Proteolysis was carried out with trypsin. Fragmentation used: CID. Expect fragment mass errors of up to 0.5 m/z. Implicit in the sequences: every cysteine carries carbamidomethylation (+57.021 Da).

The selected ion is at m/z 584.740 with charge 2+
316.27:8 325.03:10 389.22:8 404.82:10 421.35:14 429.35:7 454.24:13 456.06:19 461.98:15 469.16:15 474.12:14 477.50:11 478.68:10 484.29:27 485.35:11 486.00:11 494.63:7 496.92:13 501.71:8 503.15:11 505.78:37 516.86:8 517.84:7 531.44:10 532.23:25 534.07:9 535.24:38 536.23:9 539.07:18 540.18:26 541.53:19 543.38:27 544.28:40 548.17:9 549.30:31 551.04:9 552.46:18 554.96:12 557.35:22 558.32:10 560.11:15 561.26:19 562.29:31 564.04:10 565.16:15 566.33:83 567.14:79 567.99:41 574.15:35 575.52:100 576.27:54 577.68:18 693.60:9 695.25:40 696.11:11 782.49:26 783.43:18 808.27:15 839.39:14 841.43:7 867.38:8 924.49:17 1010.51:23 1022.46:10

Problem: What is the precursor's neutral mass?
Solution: By the relation M = (m/z − 1.00728) × 2, M is 1167.465 Da.

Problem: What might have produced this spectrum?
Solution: SASDLCNNCK (prob. 99%)

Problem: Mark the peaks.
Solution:
y3 +NCK: 421.35
y4 +N: 535.24
y5 +C: 695.25
y6 +L: 808.27
y6++: 404.82
y8 +SD: 1010.51
y8++: 505.78
y9++ +A: 541.53
b5: 474.12
b9: 1022.46
p-H2O++: 575.52
y4 13C: 536.23
y5 13C: 696.11